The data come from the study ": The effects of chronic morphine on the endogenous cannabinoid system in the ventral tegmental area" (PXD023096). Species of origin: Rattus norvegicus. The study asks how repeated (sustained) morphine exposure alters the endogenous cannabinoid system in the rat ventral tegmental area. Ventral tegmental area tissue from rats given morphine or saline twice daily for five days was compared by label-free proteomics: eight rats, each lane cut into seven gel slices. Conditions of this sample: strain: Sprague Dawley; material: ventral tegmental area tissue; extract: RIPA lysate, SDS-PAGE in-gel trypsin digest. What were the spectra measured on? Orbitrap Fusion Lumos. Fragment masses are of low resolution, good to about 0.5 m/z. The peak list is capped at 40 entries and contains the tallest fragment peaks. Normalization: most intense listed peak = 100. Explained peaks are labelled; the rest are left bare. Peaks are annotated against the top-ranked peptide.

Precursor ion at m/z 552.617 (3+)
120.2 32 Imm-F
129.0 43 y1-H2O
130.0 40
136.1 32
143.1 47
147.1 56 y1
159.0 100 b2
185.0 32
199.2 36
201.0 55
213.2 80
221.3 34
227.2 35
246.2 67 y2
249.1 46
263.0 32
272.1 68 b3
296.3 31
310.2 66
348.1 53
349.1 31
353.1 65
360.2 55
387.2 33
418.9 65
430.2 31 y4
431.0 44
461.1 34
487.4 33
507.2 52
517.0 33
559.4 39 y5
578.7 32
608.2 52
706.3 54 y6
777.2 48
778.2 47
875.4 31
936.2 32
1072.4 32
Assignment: TGLFTPDM[Oxidation]AFEAIVK
Confidence: 0.99
Other contenders: none close
Modified residues: oxidation on M8 | Chemical formula: C76H118N16O23S | Matched intensity: 27% | Stretches of unproven order: T1-G2, F4-A9, A12-I13